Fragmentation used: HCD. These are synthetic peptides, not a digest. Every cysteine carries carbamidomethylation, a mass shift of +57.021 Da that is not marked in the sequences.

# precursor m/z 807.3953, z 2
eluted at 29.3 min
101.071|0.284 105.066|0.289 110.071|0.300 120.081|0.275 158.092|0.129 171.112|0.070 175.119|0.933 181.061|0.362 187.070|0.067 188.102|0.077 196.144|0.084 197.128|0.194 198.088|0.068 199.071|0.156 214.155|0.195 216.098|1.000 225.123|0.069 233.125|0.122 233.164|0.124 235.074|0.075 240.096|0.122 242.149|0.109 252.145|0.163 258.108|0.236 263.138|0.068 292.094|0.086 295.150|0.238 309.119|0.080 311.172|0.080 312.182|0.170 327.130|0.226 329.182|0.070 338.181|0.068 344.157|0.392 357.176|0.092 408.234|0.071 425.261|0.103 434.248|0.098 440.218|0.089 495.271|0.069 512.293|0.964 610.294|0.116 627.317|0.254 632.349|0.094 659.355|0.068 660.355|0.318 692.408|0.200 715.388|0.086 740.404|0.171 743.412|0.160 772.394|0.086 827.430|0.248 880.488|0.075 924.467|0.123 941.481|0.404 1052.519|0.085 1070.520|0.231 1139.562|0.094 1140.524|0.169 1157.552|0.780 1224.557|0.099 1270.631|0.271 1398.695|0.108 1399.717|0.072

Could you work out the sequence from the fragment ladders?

The precursor ion (m/z 807.3953, charge 2+) has a neutral mass of 1612.776 Da.

From the C-terminus, the y series, with water plus one proton (19.018) as its origin:
y1 175.119: +156.101 = R
y3 425.261: +250.142 = possibly H + L/I
y4 512.293: +87.032 = S
y5 627.317: +115.024 = D
y6 740.404: +113.087 = L/I
y7 827.430: +87.026 = S
y8 941.481: +114.051 = N
y9 1070.520: +129.039 = E
y10 1157.552: +87.032 = S
y11 1270.631: +113.079 = L/I
y12 1398.695: +128.064 = Q
What remains between the final y ion and the whole peptide (MH+)? 215.09 = possibly N + T, or Q + S

Take a proton (1.007) as the start and read the b series from the N-terminus:
b2 216.098: +215.091 = possibly N + T, or Q + S
b3 344.157: +128.059 = Q

Sequence with mass gaps: [215.091 Da]QLSENSLDS[250.142 Da]R. Mass does not tell L from I, so L stands for either.

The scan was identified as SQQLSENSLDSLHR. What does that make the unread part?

215.091: SQ, 215.091 by calculation
250.142: LH, 250.143 by calculation
Total: 1612.781 Da calculated, 1612.776 Da from the precursor.

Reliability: confident
Peak assignments:
216.098,b2
512.293,y4
175.119,y1
1157.552,y10
941.481,y8
344.157,b3
110.071,imm(H)
101.071,imm(Q)
1270.631,y11
627.317,y5
827.430,y7
295.150,y2-NH3
1070.520,y9
327.130,b3-NH3
214.155,int(QL-CO)
740.404,y6
1140.524,y10-NH3
199.071,b2-NH3
158.092,y1-NH3
610.294,y5-NH3
242.149,int(QL)
1398.695,y12
425.261,y3
440.218,b4-NH3
1052.519,y9-H2O
311.172,int(QLS-H2O)
188.102,a2
408.234,y3-NH3
329.182,int(QLS)
495.271,y4-NH3
338.181,int(SLH)
198.088,b2-H2O